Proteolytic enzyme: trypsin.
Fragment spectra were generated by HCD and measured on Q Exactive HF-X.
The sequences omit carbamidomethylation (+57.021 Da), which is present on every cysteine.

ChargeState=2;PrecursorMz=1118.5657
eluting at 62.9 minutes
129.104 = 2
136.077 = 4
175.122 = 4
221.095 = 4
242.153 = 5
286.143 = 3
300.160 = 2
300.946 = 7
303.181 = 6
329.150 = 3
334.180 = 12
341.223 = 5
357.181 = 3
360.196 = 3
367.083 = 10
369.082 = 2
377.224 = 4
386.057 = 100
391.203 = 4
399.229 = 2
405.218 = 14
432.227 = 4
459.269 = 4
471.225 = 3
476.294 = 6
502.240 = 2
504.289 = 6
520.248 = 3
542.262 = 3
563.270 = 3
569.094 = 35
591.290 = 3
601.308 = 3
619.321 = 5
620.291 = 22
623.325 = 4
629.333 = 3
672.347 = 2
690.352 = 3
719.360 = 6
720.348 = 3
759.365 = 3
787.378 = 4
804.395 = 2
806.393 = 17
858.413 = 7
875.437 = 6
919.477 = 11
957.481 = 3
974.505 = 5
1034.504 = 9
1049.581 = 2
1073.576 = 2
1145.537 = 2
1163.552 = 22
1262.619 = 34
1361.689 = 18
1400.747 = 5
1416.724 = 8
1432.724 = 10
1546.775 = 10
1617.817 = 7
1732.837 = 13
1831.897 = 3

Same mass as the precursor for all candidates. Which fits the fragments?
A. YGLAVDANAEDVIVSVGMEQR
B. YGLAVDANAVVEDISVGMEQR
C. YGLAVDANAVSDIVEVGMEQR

Choice B, YGLAVDANAVVEDISVGMEQR. Matched ions (b and y): 21 for A, 27 for B and 22 for C.

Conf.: very strong
Matched peaks: 136.077 is Y immonium, 175.122 is y1, 221.095 is b2, 242.153 is internal GLA, 286.143 is internal AVD, 303.181 is y2, 334.180 is b3, 341.223 is internal GLAV, 357.181 is internal AVDA, 377.224 is a4, 399.229 is internal LAVD, 405.218 is b4, 432.227 is y3, 476.294 is a5, 504.289 is b5, 563.270 is y4, 601.308 is b6-H2O, 619.321 is b6, 620.291 is y5, 672.347 is b7-H2O, 690.352 is b7, 719.360 is y6, 787.378 is b8-NH3, 804.395 is b8, 806.393 is y7, 858.413 is b9-NH3, 875.437 is b9, 919.477 is y8, 957.481 is b10-NH3, 974.505 is b10, 1034.504 is y9, 1073.576 is b11, 1145.537 is y10-H2O, 1163.552 is y10, 1262.619 is y11, 1361.689 is y12, 1432.724 is y13, 1546.775 is y14, 1617.817 is y15, 1732.837 is y16, 1831.897 is y17